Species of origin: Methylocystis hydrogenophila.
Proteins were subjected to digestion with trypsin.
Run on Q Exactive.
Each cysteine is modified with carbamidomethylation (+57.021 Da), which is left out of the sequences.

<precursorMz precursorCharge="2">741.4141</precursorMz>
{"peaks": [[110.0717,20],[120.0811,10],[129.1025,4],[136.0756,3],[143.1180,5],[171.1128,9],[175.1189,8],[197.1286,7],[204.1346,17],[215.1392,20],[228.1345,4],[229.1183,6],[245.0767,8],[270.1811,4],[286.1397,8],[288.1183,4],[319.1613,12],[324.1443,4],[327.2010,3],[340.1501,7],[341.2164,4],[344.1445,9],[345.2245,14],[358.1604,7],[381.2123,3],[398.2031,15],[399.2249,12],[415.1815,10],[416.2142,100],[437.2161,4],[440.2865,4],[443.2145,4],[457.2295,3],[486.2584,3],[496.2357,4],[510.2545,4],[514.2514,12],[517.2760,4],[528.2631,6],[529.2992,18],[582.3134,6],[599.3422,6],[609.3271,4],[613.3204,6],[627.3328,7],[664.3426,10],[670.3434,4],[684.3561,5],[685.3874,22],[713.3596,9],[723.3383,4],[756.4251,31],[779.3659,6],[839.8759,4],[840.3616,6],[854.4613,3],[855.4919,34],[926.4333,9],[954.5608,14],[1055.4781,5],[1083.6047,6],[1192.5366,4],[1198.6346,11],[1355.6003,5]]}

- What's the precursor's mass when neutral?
  1480.814 Da, found by subtracting 1.00728 from the m/z and multiplying the difference by 2.

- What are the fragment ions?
  204.13 y2 +GK; 319.16 y3 +D; 416.21 y4 +P; 529.30 y5 +L; 685.39 y7 +GV; 756.43 y8 +A; 855.49 y9 +V; 954.56 y10 +V; 1083.60 y11 +E; 1198.63 y12 +D; 171.11 b2 +LG; 399.22 b4 +ID; 528.26 b5 +E; 627.33 b6 +V; 854.46 b9 +VAG; 129.10 y1-H2O; 398.20 y4-H2O; 381.21 b4-H2O; 510.25 b5-H2O; 609.33 b6-H2O; 143.12 a2; 599.34 a6; 228.13 internal VAG; 229.12 internal ID; 245.08 internal DE; 270.18 internal VVA; 286.14 internal GID; 327.20 internal VVAG; 340.15 internal IDE-H2O; 341.22 internal AGVL; 344.14 internal DEV; 358.16 internal IDE; 415.18 internal GIDE; 443.21 internal DEVV; 457.23 internal IDEV

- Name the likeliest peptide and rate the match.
  - LGIDEVVAGVLPDGK, confident